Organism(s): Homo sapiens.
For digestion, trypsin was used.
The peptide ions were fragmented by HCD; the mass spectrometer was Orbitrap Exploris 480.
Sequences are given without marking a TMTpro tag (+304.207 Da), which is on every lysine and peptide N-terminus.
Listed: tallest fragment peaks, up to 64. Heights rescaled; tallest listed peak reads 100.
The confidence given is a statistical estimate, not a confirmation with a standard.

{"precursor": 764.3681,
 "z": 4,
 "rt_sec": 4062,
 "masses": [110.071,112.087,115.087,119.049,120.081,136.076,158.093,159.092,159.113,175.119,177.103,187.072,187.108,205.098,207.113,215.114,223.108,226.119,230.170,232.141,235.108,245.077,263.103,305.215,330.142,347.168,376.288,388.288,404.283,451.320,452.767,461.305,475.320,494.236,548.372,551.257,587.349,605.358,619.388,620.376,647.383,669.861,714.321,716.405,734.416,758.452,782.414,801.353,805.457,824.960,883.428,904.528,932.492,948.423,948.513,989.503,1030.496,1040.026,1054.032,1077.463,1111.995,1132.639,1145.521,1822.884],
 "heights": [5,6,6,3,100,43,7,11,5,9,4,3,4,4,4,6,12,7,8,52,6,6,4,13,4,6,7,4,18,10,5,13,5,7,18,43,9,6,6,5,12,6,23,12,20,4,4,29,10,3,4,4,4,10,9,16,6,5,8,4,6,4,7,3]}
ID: VGWSVDFSRPQLGEDEFSYGFDGR
Reliability: 0.99
Mods: only the fixed ones
Chemical formula: C132[13C]7H197N33[15N]2O43
Error: -1.5 ppm
Matched intensity: 78%
Bond coverage: 16 of 23
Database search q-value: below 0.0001
Protein: Heterogeneous nuclear ribonucleoprotein U-like protein 2 (HNRNPUL2, Q1KMD3)
Taxon: Homo sapiens
Measured neutral mass: 3053.443 Da
Residues whose order the peaks leave open: V5-D6, F7-R9, P10-Q11, L12-D15
Identified fragments: 112.087 [R-NH3 immonium] | 120.081 [F immonium] | 136.076 [Y immonium] | 158.093 [y1-NH3] | 159.092 [W immonium] | 159.113 [SV-CO internal] | 175.119 [y1] | 177.103 [GF-CO internal] | 187.072 [GE internal] | 187.108 [SV internal] | 205.098 [GF internal] | 207.113 [FS-CO internal] | 215.114 [y2-NH3] | 226.119 [PQ internal] | 232.141 [y2] | 235.108 [FS internal] | 245.077 [ED internal] | 263.103 [DF internal] | 305.215 [intact tag] | 330.142 [y3-NH3] | 347.168 [y3] | 376.288 [a1] | 404.283 [b1] | 461.305 [b2] | 494.236 [y4] | 551.257 [y5] | 619.388 [a3] | 647.383 [b3] | 669.861 [b9²⁺] | 714.321 [y6] | 716.405 [b4-H2O] | 734.416 [b4] | 782.414 [b11²⁺] | 801.353 [y7] | 948.423 [y8] | 948.513 [b6] | 989.503 [b15²⁺] | 1054.032 [b16²⁺] | 1077.463 [y9]